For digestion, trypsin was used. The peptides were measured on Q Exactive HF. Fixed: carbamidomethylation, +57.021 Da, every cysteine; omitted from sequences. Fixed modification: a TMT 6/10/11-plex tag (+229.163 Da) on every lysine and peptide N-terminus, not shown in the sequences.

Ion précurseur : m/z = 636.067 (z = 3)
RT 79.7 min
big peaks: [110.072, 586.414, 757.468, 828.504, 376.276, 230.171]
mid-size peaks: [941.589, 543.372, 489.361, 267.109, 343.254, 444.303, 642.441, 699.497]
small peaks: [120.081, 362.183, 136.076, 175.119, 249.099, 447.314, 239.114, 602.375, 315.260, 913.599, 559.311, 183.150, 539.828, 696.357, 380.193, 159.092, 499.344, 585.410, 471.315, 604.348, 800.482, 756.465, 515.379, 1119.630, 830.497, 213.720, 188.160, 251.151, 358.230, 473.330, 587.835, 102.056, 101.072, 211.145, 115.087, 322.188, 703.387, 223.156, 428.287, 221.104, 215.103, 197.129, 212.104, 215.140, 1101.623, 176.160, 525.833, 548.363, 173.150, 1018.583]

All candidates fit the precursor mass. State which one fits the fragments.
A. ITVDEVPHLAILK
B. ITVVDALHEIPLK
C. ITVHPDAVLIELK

Answer: B
Ion types: b and y; matched: 5 for A, 13 for B and 5 for C.

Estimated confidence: very strong
Marked peaks: [(102.056, "imm E"), (110.072, "imm H"), (183.150, "internal IP-CO"), (211.145, "internal IP"), (215.103, "internal VD"), (223.156, "internal LH-CO"), (230.171, "tag ion"), (239.114, "internal HE-CO"), (249.099, "internal HE-H2O"), (251.151, "internal LH"), (267.109, "internal HE"), (315.260, "a1+"), (322.188, "internal ALH"), (343.254, "b1+"), (362.183, "internal LHE-H2O"), (376.276, "y1+"), (380.193, "internal LHE"), (444.303, "b2+"), (489.361, "y2+"), (515.379, "a3+"), (539.828, "b8++"), (543.372, "b3+"), (586.414, "y3+"), (604.348, "b9++"), (642.441, "b4+"), (699.497, "y4+"), (757.468, "b5+"), (828.504, "b6+"), (913.599, "a7+"), (941.589, "b7+")]